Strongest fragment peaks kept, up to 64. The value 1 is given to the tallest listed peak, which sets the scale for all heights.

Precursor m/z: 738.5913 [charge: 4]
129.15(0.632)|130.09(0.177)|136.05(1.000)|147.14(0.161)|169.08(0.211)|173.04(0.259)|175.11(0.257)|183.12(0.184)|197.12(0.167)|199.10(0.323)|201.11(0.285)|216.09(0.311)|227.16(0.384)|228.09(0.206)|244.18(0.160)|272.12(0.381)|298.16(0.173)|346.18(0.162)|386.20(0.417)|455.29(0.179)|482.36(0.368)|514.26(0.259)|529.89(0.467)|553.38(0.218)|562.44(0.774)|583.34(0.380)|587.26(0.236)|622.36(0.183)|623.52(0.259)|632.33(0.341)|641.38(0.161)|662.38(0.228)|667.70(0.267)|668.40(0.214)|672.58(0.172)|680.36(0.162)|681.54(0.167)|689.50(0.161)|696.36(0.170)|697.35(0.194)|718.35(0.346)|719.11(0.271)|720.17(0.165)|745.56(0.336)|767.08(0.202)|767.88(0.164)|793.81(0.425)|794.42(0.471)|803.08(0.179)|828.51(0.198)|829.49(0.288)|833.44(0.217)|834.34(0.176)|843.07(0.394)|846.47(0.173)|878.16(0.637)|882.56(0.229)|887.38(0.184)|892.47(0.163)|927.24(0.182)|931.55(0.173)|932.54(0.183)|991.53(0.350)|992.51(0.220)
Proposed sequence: VKPEATDSYVSQLTAEADDHLQS(ph)PNR
Confidence: 0.99
Modifications: phosphorylation on S23
Formula: C121H192N35O49P
Calculated monoisotopic mass: 2950.3346 Da
Error: +0.5 ppm
Intensity explained: 28%
From protein: Adhesion G protein-coupled receptor L2 (Adgrl2, Q8JZZ7)
Protein's organism: Mus musculus
Neutral mass: 2950.336 Da
Residues the ladder does not order: V1-S8, V10-H20, L21-Q22, P24-N25
Interpreted peaks:
  136.05 Imm-Y
  175.11 y1
  386.20 y3
  455.29 y4-H3PO4
  553.38 y4
  583.34 y5-H3PO4
  681.54 y11^2+ or y5
  696.36 y6-H3PO4
  718.35 y13-H3PO4^2+
  794.42 y6
  828.51 b8
  833.44 y7-H3PO4 or y22^3+
  882.56 y16-H3PO4^2+ or b24-H2O^3+
  931.55 y7 or y16^2+
  991.53 b9
  992.51 b9 isotope

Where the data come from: This one is from Mus musculus. Instrument for these spectra: Orbitrap Fusion Lumos. MS2 resolution: low (0.5 m/z tolerance).